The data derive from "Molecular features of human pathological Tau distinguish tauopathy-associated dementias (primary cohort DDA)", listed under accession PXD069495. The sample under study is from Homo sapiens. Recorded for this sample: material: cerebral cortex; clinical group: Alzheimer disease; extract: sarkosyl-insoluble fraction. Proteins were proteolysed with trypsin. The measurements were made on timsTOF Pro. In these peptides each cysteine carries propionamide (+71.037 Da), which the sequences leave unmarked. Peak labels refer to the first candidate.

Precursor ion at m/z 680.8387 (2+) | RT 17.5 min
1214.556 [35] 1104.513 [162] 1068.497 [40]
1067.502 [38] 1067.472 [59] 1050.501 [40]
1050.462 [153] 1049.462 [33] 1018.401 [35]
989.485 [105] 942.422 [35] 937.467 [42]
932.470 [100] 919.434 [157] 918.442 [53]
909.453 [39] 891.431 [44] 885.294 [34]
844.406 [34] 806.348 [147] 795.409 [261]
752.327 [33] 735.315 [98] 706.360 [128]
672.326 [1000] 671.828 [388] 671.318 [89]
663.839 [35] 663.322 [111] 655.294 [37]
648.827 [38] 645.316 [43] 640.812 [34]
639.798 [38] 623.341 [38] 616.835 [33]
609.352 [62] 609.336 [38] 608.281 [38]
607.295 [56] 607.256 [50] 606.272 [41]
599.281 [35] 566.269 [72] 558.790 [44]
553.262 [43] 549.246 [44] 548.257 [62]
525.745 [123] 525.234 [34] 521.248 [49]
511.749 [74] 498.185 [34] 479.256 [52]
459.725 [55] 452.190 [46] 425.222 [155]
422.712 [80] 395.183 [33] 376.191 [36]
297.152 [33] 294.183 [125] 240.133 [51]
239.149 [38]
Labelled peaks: b2-H2O = 239.149 | b2-NH3 = 240.133 | y2 = 294.183 | y3 = 425.222 | b9-H2O++ = 459.725 | b10-NH3++ = 525.745 | b5-H2O = 548.257 | b5-NH3 = 549.246 | b5 = 566.269 | b11-NH3++ = 599.281 | b6-NH3 = 606.272 | y5 = 609.336 | p-H2O++ = 671.828 | p-NH3++ = 672.326 | b7-NH3 = 735.315 | b7 = 752.327 | y7 = 795.409 | b8-NH3 = 806.348 | b9-H2O = 918.442 | b9-NH3 = 919.434 | y8 = 932.470 | y9 = 989.485 | b10-NH3 = 1050.462 | b10 = 1067.502 | b10 isotope = 1068.497 | y10 = 1104.513 | b11 = 1214.556
Best hit: QKDGHGEAIMFK
Conf.: confident
Mods: none; Calculated mass: 1359.6605 Da; Backbone bonds with an ion: 8 of 11; Source protein: Protein-arginine deiminase type-2 (PADI2, Q9Y2J8); Taxon: Homo sapiens; Precursor neutral mass: 1359.663 Da